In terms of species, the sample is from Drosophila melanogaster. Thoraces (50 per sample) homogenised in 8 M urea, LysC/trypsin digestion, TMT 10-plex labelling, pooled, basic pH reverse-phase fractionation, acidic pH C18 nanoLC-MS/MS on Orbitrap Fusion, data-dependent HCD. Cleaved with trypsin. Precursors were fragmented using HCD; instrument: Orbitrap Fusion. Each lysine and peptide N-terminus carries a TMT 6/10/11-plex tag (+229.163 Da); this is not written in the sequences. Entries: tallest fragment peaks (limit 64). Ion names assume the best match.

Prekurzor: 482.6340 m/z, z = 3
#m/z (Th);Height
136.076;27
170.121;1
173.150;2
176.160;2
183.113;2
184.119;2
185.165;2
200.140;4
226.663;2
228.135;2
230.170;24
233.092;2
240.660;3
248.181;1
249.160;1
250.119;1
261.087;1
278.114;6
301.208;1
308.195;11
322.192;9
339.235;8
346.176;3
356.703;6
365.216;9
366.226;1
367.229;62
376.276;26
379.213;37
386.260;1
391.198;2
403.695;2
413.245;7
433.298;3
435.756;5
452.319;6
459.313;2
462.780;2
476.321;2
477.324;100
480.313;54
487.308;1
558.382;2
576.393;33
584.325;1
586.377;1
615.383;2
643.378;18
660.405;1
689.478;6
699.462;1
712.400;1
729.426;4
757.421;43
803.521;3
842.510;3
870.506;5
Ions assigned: {"376.276": "y(1) +K", "477.324": "y(2) +T", "576.393": "y(3) +V", "689.478": "y(4) +L", "803.521": "y(5) +N", "367.229": "b(1) +H", "184.119": "b(1)^2", "480.313": "b(2) +I", "240.660": "b(2)^2", "643.378": "b(3) +Y", "322.192": "b(3)^2", "757.421": "b(4) +N", "379.213": "b(4)^2", "870.506": "b(5) +L", "435.756": "b(5)^2", "459.313": "y(2)-H2O", "558.382": "y(3)-H2O", "339.235": "a(1)", "452.319": "a(2)", "615.383": "a(3)", "729.426": "a(4)", "842.510": "a(5)", "200.140": "internal NL-CO", "228.135": "internal NL", "250.119": "internal YN-CO", "278.114": "internal YN", "391.198": "internal IYN", "136.076": "Imm-Y", "230.170": "whole tag"}
Candidate: HIYNLVTK
How sure: 99%
Chemical formula: C62[13C]8H114N14[15N]2O16; Precursor mass error: -0.4 ppm; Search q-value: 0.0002; Residues the ladder does not order: none